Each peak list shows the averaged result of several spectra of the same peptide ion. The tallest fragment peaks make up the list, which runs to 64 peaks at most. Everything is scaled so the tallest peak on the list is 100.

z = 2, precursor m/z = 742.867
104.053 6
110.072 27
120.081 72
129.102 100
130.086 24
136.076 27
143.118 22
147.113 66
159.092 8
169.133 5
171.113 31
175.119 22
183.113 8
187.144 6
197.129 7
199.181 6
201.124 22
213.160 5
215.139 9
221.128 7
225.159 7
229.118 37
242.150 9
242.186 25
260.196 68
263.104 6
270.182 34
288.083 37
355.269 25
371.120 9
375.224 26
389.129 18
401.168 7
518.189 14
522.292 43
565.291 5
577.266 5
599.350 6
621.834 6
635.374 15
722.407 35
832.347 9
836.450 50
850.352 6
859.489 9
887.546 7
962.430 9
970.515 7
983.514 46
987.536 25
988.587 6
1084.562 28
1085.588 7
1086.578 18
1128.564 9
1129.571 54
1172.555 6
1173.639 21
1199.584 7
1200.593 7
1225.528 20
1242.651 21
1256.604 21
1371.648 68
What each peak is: y1 (147.113); y2 (260.196); y3 (375.224); y4 (522.292); y5 (635.374); y6 (722.407); y7 (836.450); y8 (983.514); y9 (1084.562); y10 (1199.584); y11 (1256.604); y12 (1371.648); b2 (229.118); b4 (401.168); b8 (850.352); b11 (1225.528); y1-18 (129.102); y1-17 (130.086); y2-18 (242.186); b8-18 (832.347); a2 (201.124); internal-FD (263.104); internal-N(+0.98)GD (288.083); internal-N(+0.98)GDT (389.129); imm(F) (120.081); y10 M+1 (1200.593)
Best candidate: IN(+0.98)GDTFNSIFDIK, probability 99%
Mods: deamidation on N2
Intensity explained: 62%
Bonds covered: 12 of 12
Source protein: Type I restriction enzyme EcoKI endonuclease subunit (hsdR, P08956)
Residues: 519-531
Residues the ladder does not order: none

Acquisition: Sample species: Escherichia coli. The peptide ions were fragmented by HCD.